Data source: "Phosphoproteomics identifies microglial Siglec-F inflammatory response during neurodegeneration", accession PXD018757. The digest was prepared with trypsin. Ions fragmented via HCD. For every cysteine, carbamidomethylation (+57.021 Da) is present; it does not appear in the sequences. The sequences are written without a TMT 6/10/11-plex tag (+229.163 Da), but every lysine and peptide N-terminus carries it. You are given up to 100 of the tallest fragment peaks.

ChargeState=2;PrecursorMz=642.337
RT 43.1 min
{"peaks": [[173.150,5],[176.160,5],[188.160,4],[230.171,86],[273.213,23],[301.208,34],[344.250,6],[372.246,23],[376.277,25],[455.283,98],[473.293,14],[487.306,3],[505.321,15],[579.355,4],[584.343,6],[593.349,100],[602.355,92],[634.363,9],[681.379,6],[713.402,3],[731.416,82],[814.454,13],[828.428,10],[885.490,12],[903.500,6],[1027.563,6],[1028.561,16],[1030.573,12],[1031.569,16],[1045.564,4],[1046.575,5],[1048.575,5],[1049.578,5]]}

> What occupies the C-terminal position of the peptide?
Lysine (K).

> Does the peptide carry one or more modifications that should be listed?
Yes. To report: phosphorylation on T3.

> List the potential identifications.
AAT[Phospho]PEEK (near certain)

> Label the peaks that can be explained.
376.277 y1, 505.321 y2, 634.363 y3, 731.416 y4, 301.208 b1, 372.246 b2, 487.306 y2-H2O, 713.402 y4-H2O, 814.454 y5-H3PO4, 885.490 y6-H3PO4, 455.283 b3-H3PO4, 681.379 b5-H3PO4, 273.213 a1, 344.250 a2, 593.349 parent-H3PO4^2, 230.171 intact tag

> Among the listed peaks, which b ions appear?
b1 and b2.

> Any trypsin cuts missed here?
No site was missed.

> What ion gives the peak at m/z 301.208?
Ion b1 is the peak at m/z 301.208: the first residue (A), charge 1+.